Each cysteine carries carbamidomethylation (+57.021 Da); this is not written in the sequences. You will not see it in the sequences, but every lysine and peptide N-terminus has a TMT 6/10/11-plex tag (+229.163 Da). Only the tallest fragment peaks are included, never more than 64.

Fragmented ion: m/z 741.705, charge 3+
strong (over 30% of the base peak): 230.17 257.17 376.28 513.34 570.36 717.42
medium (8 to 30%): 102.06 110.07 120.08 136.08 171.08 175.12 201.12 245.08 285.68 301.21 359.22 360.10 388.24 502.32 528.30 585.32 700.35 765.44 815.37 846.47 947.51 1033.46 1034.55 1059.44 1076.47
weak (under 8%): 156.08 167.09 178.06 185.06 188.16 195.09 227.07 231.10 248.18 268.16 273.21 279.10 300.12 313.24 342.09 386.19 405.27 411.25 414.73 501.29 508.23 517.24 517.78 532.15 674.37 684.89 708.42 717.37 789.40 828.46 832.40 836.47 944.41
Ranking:
1. ASR[Deamidated]GDDEDISTEFGHK - 0.65
2. other - 0.35
Fragment annotation: 376.28 [y1] | 513.34 [y2] | 257.17 [y2^2] | 570.36 [y3] | 285.68 [y3^2] | 717.42 [y4] | 359.22 [y4^2] | 846.47 [y5] | 947.51 [y6] | 1034.55 [y7] | 517.78 [y7^2] | 301.21 [b1] | 388.24 [b2] | 717.37 [b5] | 832.40 [b6] | 1076.47 [b8] | 828.46 [y5-H2O] | 414.73 [y5-H2O^2] | 528.30 [b3-NH3] | 585.32 [b4-NH3] | 700.35 [b5-NH3] | 815.37 [b6-NH3] | 944.41 [b7-NH3] | 1059.44 [b8-NH3] | 273.21 [a1] | 167.09 [GH-CO internal] | 195.09 [GH internal] | 201.12 [IS internal] | 227.07 [DE-H2O internal] | 231.10 [TE internal] | 245.08 [DE internal] | 342.09 [DDE-H2O internal] | 360.10 [DDE internal] | 102.06 [E immonium] | 110.07 [H immonium] | 120.08 [F immonium] | 230.17 [cleaved tag]

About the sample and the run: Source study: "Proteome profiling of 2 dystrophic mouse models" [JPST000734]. The sample comes from Mus musculus. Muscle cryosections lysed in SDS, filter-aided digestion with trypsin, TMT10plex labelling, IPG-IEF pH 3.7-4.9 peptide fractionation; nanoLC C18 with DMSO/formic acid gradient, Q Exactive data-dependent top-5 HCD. Sample details: strain: C57BL/6 background; material: tibialis anterior muscle; health: mixed: healthy and Duchenne muscular dystrophy models; multiplexed genotypes: wild type, mdx, mdx52 (3 mice each); fraction: IEF fraction 24. The proteins had been digested by trypsin. Mass spectrometer: Q Exactive. Fragmentation method: HCD.